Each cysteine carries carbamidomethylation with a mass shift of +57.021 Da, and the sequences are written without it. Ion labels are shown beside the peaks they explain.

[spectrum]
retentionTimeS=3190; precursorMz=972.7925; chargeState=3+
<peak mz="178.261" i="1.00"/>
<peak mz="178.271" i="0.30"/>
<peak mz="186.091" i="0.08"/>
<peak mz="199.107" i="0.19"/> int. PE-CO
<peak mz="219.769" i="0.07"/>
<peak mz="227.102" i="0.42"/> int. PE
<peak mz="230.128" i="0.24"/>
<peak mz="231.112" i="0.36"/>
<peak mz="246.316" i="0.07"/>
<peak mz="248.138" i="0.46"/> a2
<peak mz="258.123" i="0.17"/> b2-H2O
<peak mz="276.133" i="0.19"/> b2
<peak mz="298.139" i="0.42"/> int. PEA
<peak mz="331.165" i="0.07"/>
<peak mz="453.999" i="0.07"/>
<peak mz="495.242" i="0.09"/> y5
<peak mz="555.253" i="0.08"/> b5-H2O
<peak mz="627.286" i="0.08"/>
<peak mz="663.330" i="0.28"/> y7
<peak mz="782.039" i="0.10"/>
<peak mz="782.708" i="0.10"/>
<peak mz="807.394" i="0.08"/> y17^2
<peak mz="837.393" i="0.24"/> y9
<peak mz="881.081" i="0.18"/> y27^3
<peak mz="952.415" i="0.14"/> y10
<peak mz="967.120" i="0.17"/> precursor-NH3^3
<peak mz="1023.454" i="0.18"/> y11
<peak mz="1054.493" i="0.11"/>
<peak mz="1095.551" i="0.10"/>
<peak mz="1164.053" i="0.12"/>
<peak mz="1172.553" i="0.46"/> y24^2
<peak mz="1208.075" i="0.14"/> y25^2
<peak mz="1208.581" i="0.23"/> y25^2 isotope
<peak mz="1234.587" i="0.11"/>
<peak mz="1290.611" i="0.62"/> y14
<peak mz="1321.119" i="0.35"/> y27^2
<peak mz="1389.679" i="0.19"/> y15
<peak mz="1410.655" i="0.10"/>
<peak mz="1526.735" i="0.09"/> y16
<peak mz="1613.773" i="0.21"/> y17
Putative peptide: QFPEAPSCSVSISHVGPIADSSPASSSSK (90%)
Molecular formula: C123H194N34O46S
Share of listed intensity explained: 64%
Source protein: PHD finger protein 24 (PHF24, A0A096P197)
Location: 381-409
Measured neutral mass: 2915.356 Da

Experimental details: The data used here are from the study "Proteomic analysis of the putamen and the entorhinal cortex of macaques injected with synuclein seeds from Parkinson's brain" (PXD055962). Experimental condition: organism: Papio (baboon). Cleaved with trypsin. Fragmentation was carried out by HCD, with Orbitrap Fusion Lumos as the instrument.